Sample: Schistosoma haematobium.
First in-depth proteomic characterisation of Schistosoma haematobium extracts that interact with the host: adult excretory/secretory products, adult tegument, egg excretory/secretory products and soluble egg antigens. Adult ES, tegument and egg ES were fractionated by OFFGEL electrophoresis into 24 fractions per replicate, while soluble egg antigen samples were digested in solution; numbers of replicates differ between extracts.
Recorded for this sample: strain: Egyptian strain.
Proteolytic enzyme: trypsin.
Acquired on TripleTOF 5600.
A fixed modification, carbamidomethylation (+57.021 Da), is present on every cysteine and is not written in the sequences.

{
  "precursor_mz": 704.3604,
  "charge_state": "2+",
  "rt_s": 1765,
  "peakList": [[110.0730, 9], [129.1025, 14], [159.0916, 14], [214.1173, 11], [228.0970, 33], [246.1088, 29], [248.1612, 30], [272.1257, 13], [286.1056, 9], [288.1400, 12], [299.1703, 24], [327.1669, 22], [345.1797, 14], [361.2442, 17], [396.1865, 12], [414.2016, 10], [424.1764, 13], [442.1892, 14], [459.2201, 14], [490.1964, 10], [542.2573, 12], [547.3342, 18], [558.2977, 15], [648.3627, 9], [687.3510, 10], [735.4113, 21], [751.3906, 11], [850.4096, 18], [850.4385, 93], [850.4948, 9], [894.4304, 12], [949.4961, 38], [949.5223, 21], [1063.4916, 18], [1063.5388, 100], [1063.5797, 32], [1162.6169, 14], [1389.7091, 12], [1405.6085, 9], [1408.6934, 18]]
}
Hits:
1) SGTVNVDSTWITK: firm
Mods: none; Molecular formula: C61H98N16O22; Share of listed intensity explained: 65%; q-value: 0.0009; Neutral mass: 1406.706 Da
Marked peaks: 1063.5388 (y9+), 850.4385 (y7+), 949.4961 (y8+), 228.0970 (b3-H2O+), 248.1612 (y2+), 246.1088 (b3+), 327.1669 (b4-H2O+), 735.4113 (y6+), 547.3342 (y4+), 361.2442 (y3+), 558.2977 (b6+), 129.1025 (y1-H2O+), 442.1892 (b5-NH3+), 345.1797 (b4+), 159.0916 (imm. W), 459.2201 (b5+), 1162.6169 (y10+), 214.1173 (int VN), 490.1964 (int DSTW), 648.3627 (y5+)